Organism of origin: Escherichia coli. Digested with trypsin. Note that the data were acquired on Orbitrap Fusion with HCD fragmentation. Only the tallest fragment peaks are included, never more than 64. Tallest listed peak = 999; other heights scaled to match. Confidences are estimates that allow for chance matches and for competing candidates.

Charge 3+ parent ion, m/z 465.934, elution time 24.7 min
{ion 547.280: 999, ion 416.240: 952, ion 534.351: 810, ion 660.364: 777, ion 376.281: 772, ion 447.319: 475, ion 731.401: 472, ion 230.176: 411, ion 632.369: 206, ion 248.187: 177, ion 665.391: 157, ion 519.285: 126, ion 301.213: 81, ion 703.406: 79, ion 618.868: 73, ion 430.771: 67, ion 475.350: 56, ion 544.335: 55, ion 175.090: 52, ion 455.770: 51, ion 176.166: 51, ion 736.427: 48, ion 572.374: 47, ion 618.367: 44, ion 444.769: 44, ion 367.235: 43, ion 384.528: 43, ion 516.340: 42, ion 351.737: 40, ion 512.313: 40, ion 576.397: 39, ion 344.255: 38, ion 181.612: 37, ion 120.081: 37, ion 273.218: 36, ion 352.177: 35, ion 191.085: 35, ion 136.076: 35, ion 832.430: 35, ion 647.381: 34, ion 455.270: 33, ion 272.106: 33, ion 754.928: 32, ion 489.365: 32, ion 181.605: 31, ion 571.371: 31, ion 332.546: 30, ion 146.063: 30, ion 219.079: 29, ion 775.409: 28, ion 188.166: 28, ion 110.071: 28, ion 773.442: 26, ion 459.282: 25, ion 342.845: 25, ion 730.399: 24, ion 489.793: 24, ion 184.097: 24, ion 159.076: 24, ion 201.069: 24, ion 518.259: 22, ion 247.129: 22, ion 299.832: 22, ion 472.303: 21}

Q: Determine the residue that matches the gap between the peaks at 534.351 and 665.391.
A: Delta = 131.040; match: methionine (M) (residue mass 131.040).

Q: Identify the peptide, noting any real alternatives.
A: [TMT6plex]-ADMLAMSAK[TMT6plex]
Probability correct: 0.99

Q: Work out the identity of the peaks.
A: 547.280 b3 | 416.240 b2 | 534.351 y3 | 660.364 b4 | 376.281 y1 | 447.319 y2 | 731.401 b5 | 632.369 a4 | 665.391 y4 | 519.285 a3 | 301.213 b1 | 703.406 a5 | 736.427 y5 | 516.340 y3-18 | 273.218 a1 | 647.381 y4-18 | 159.076 internal SA

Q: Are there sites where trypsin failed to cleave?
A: No.

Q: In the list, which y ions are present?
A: y1, y2, y3, y4 and y5.

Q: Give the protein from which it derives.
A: Tryptophanase (tnaA, Q8XB34), residues 261 to 269.